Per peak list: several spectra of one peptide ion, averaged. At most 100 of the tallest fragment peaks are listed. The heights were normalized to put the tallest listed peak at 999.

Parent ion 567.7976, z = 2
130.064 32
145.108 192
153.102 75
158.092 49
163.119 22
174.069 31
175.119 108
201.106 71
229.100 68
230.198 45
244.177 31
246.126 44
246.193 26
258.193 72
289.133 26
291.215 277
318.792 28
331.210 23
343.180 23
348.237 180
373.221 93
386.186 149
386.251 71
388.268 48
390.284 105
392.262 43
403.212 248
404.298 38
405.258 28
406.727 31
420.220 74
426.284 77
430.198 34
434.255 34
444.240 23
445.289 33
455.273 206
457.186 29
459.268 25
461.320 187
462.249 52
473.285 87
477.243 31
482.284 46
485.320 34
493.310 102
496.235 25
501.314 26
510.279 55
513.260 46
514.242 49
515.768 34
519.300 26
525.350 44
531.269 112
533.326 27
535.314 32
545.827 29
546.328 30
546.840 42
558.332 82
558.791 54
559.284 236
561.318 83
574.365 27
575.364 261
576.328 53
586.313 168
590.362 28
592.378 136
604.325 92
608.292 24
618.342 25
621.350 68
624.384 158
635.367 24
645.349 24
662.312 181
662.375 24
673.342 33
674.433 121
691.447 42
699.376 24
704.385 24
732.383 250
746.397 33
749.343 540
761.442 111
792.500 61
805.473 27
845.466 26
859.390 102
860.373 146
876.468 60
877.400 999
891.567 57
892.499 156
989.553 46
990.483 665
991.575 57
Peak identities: cleaved tag = 145.11; y1-NH3 = 158.09; y1 = 175.12; int. PM-CO = 201.11; int. PM = 229.10; a1 = 230.20; b1 = 258.19; y2-NH3 = 289.13; y3-NH3 = 386.19; b2 = 386.25; y3 = 403.21; y7-H2O^2 = 430.20; a3 = 445.29; b3-H2O = 455.27; b3 = 473.29; y4-H2O = 513.26; y4-NH3 = 514.24; y4 = 531.27; precursor-H2O^2 = 558.79; precursor-NH3^2 = 559.28; a4 = 576.33; b4-H2O = 586.31; b4 = 604.33; y5 = 662.31; a5 = 704.39; b5 = 732.38; y6 = 749.34; y7-H2O = 859.39; y7-NH3 = 860.37; y7 = 877.40
Best hit: (itraq4)-IQSMQPMR - 99%
Mods: an iTRAQ 4-plex tag on the N-terminus
Intensity explained: 49%

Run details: The material is from Plasmodium falciparum. For these spectra the fragmentation method was HCD.